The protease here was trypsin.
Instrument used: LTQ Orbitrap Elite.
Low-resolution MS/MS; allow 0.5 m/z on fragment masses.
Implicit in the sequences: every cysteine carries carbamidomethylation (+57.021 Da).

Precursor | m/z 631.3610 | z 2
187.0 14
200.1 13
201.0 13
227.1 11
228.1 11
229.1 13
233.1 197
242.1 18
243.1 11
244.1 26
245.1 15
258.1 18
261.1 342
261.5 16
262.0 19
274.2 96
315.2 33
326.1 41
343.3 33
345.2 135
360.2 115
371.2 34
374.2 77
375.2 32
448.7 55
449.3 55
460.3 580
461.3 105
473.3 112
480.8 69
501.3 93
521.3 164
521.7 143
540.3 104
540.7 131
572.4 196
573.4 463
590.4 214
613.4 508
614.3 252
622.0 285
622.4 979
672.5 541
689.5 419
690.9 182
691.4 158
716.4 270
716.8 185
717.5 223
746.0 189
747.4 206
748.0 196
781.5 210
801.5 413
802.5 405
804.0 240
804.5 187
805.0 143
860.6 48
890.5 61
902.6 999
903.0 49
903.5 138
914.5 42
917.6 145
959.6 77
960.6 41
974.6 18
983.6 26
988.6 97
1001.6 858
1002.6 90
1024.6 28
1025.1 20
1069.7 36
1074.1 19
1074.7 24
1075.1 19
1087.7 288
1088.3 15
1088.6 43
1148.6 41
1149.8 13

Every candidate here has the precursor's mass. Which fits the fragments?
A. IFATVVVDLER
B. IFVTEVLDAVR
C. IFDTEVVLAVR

Choice B (IFVTEVLDAVR). Totals of matched b and y ions: 5 for A, 18 for B and 10 for C.

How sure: 99%
Fragment annotation:
  902.6 y8
  622.4 p-H2O(2+)
  1001.6 y9
  460.3 y4
  672.5 y6
  573.4 y5
  689.5 b6
  801.5 y7
  261.1 b2
  1087.7 b10
  590.4 b5
  233.1 a2
  572.4 b5-H2O
  917.6 b8
  345.2 y3
  360.2 b3
  461.3 b4
  988.6 b9
  274.2 y2
  501.3 y9(2+)
  1002.6 y9 M+1
  1148.6 y10
  1069.7 b10-H2O
  343.3 b3-NH3
  983.6 y9-H2O